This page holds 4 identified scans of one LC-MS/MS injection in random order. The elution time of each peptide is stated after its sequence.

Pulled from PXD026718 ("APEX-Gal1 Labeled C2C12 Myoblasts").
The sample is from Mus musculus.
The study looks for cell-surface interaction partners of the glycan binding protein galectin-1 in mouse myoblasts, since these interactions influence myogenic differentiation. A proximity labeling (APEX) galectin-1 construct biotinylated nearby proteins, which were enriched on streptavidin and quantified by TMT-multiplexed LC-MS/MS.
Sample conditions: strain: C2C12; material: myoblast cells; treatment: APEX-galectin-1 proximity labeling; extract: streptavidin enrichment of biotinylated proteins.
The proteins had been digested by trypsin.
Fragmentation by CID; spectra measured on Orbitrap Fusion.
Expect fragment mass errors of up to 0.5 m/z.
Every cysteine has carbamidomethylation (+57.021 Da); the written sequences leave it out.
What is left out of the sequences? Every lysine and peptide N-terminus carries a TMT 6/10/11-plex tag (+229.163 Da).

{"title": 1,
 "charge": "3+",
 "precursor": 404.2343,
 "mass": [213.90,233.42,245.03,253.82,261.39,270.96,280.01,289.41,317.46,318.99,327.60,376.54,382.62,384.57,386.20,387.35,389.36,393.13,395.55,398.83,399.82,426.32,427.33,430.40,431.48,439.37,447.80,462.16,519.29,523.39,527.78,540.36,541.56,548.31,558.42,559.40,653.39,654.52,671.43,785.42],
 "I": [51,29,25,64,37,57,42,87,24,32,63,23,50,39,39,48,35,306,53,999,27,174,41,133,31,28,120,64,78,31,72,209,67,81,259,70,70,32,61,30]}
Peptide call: SLQLNHNR [almost certain, 99%]
Assigned peaks:
- 426.32: y3 +HNR
- 540.36: y4 +N
- 653.39: y5 +L
- 447.80: y7(2+) +LQ
- 430.40: b2 +SL
- 558.42: b3 +Q
- 671.43: b4 +L
- 393.13: b5(2+) +N
- 289.41: y2 or a1
- 427.33: y3 iso1
- 431.48: b2 iso1
- 559.40: b3 iso1
RT (min): 51.3

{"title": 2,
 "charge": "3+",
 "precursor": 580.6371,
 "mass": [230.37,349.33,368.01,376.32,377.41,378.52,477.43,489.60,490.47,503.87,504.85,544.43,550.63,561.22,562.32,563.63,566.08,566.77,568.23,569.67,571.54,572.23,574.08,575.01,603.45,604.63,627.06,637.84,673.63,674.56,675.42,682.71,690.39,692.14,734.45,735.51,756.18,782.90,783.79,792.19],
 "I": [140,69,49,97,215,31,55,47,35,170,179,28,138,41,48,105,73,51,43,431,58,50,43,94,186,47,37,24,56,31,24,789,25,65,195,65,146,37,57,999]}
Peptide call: FPESCRPCTK [almost certain, 99%]
Assigned peaks:
- 376.32: y1 +K
- 477.43: y2 +T
- 734.45: y4 +PC
- 569.67: y7(2+) +SCR
- 377.41: b1 +F
- 603.45: b3 +PE
- 690.39: b4 +S
- 503.87: b6(2+) +CR
- 349.33: a1
- 682.71: y9(2+) or b9(2+)
- 575.01: precursor-H2O(3+)
- 378.52: b1 iso1
- 604.63: b3 iso1
- 735.51: y4 iso1
RT (min): 73.1

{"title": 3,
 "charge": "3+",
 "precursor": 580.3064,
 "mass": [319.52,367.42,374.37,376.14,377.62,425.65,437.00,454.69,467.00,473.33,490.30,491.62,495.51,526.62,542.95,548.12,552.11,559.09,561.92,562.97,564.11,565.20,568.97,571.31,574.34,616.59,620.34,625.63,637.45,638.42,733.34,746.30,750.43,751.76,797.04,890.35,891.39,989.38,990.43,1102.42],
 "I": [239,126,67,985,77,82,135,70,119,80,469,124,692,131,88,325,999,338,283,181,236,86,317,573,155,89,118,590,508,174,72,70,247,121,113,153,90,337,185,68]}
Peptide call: SANDESGVIM(+15.99)NK [almost certain, 99%]
Assigned peaks:
- 376.14: y1 +K
- 490.30: y2 +N
- 637.45: y3 +M(+15.99)
- 750.43: y4 +I
- 561.92: y8(2+)
- 746.30: b5
- 890.35: b7 +SG
- 989.38: b8 +V
- 495.51: b8(2+)
- 1102.42: b9 +I
- 552.11: b9(2+)
- 625.63: b10(2+) +M(+15.99)
- 473.33: y2-NH3
- 620.34: y3-NH3
- 733.34: y4-NH3
- 542.95: b9-H2O(2+)
- 574.34: precursor-H2O(3+)
- 638.42: y3 iso1
- 891.39: b7 iso1
- 990.43: b8 iso1
RT (min): 78.2

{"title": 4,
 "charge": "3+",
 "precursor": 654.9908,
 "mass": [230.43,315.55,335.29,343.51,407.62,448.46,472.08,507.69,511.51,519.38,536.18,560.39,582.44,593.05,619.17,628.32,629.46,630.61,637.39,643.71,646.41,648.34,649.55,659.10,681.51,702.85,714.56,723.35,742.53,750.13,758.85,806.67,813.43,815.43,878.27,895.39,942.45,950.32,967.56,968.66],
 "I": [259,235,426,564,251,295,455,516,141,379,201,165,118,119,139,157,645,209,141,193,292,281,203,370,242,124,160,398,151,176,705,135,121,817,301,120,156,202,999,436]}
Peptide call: GVEINAEAGNMEAICR [almost certain, 99%]
Assigned peaks:
- 335.29: y2 +CR
- 448.46: y3 +I
- 519.38: y4 +A
- 648.34: y5 +E
- 950.32: y8 +GNM
- 511.51: y9(2+) +A
- 628.32: b4
- 742.53: b5 +N
- 813.43: b6 +A
- 942.45: b7 +E
- 507.69: b8(2+) +A
- 536.18: b9(2+) +G
- 593.05: b10(2+) +N
- 723.35: b12(2+) +ME
- 758.85: b13(2+) +A
- 895.39: b15(2+) +IC
RT (min): 112.1